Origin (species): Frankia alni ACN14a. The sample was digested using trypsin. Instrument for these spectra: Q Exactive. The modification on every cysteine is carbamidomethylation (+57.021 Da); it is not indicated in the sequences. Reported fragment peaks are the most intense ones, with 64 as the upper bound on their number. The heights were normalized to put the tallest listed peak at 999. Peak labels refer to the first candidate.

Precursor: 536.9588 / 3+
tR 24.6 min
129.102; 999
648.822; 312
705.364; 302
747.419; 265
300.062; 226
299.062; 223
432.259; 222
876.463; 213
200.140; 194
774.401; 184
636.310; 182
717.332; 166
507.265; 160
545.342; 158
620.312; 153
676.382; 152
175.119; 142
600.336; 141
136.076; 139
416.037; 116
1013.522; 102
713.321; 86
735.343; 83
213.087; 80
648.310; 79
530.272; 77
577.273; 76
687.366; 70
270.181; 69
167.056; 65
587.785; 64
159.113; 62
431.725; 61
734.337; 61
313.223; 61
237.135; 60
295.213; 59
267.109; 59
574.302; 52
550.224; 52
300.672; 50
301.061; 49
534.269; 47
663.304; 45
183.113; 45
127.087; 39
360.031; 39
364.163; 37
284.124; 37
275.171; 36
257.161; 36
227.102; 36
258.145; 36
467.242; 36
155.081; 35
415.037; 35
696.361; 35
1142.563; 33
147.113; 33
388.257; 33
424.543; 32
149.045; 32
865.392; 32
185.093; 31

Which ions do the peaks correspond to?
y1 175.12
b2-NH3 183.11
b2 200.14
y2-NH3 257.16
int(GTV) 258.15
int(GPE) 284.12
b3-H2O 295.21
b3 313.22
int(PEH) 364.16
b8^2 431.73
y4 432.26
b9^2 467.24
y9^2 507.27
y5 545.34
y11^2 620.31
y12^2 648.82
y6 676.38
y13-H2O^2 696.36
y13^2 705.36
y7 747.42
y8 876.46
y9 1013.52
y10 1142.56

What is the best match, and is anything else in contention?
AKLGPEHEAMIGTVR
Certainty: 90%
Likely co-fragmented peptide: VHGPDAASVSSPDLQK (3+), giving y1 147.11, b2 237.14, y2 275.17, y3 388.26, b6 577.27, y5 600.34, b7 648.31, y6 687.37, b8 735.34, y7 774.40